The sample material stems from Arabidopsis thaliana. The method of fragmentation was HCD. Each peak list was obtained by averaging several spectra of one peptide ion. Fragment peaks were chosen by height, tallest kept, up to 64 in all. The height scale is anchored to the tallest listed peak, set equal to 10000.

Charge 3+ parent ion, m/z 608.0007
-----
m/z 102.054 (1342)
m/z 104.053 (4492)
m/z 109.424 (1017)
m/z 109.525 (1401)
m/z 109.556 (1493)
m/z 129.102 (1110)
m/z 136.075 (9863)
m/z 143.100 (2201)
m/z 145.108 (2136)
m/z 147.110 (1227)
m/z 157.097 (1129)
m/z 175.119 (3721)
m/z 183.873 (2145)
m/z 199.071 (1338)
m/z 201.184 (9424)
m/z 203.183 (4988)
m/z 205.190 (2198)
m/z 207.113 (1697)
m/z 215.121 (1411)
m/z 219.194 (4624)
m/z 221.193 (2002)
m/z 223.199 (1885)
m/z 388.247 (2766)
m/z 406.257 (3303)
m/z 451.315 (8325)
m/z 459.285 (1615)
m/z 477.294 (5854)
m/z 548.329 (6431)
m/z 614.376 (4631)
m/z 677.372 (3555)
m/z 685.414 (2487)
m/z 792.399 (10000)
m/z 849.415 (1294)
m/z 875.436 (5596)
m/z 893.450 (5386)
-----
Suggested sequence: [+304.2054]-TAAEDTMLAYK[+304.2054]
Confidence in the match: possible, 50%
Alternatives: [+304.2054]-TAAEDTMIAYK[+304.2054] (possible, 50%)
Ion assignments for the leading candidate:
  102.054 Imm-E
  104.053 Imm-M
  136.075 Imm-Y
  406.257 b1
  451.315 y1
  459.285 b2-18
  477.294 b2
  548.329 b3
  614.376 y2
  677.372 b4
  685.414 y3
  792.399 b5
  875.436 b6-18
  893.450 b6